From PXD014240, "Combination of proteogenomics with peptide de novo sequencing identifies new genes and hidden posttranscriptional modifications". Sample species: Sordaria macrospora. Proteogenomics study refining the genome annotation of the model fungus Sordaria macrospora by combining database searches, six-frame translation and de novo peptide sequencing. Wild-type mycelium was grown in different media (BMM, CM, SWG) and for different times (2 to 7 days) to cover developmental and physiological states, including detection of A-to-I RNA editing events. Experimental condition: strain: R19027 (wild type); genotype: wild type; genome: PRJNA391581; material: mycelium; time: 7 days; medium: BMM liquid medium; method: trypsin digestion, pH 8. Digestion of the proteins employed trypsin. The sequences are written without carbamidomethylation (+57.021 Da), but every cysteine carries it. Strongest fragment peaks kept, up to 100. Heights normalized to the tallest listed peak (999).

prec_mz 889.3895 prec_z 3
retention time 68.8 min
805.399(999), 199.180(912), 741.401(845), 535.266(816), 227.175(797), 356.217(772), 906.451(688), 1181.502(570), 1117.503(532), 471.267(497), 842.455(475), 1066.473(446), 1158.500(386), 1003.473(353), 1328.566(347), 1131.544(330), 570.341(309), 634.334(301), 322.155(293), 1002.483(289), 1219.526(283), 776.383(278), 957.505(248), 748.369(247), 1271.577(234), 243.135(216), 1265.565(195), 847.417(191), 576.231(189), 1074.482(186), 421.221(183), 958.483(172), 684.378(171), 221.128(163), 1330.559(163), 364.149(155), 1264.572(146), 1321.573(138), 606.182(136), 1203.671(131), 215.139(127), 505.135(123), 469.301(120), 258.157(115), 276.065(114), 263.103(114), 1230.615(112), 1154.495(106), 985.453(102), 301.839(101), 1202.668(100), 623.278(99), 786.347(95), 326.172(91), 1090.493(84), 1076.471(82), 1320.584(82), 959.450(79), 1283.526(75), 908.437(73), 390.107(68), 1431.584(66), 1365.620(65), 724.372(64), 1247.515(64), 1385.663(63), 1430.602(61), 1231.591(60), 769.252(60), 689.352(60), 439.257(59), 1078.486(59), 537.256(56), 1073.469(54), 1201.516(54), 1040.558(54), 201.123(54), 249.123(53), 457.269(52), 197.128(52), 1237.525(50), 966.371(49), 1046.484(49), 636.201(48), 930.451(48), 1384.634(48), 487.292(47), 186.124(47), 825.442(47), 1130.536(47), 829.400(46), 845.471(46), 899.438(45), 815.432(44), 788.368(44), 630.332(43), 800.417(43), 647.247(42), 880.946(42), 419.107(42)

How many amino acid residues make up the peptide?
The peptide is 23 residues long.

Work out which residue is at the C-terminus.
R, arginine.

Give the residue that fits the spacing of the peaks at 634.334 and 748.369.
The peaks are 114.035 apart, matching asparagine (N) with residue mass 114.043.

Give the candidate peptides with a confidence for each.
LIELTDGGCDYTFDCTGNVNVM[+15.9949]R
P(correct): 0.99

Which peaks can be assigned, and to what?
int. LT-H2O 197.128; a2 199.180; int. LT 215.139; int. TF-CO 221.128; b2 227.175; int. IE 243.135; int. TF 249.123; y2-CH4SO 258.157; int. FD 263.103; int. CD 276.065; y2 322.155; b3 356.217; int. TFD 364.149; int. DGGC 390.107; y3 421.221; b4 469.301; y4-CH4SO 471.267; y4 535.266; b5 570.341; y5 634.334; y6-CH4SO 684.378; y7-CH4SO 741.401; y6 748.369; y7-NH3 788.368; y7 805.399; y8 906.451; b9 959.450; y9-CH4SO 1002.483; a10 1046.484; y9 1066.473; b10 1074.482; y10-CH4SO 1117.503; y10 1181.502; b11-H2O 1219.526; b11 1237.525; y11-CH4SO 1264.572; y11-CH4SO 13C 1265.565; b12-H2O 1320.584; y11 1328.566; y12-CH4SO 1365.620

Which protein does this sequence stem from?
S-(hydroxymethyl)glutathione dehydrogenase (SMACR_06557, A0A8S8ZYN4), residues 259 to 281.

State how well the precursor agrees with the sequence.
Referenced to the computed m/z of 889.3892, the error is +0.3 ppm.

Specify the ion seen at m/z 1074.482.
The peak at m/z 1074.482 belongs to b10, i.e. the first 10 residues (LIELTDGGCD), charge 1+.